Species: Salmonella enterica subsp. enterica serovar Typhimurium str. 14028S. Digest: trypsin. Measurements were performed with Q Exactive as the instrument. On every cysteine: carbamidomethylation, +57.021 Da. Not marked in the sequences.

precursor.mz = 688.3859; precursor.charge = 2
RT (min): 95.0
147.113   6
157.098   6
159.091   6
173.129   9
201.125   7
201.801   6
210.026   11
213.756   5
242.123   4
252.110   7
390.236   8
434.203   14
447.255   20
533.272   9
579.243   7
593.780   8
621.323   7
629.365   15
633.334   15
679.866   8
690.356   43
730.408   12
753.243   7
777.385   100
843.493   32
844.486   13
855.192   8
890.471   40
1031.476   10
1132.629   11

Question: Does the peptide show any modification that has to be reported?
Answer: Yes, the peptide carries carbamylation on the N-terminus.

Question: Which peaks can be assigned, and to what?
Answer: [(147.113, "y1"), (629.365, "y5"), (730.408, "y6"), (843.493, "y7"), (157.098, "b1"), (434.203, "b3"), (533.272, "b4"), (679.866, "prec-NH3(2+)")]

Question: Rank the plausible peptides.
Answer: {"(carb)-IYNVLTPEQKK": 0.90}

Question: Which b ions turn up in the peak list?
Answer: b1, b3 and b4.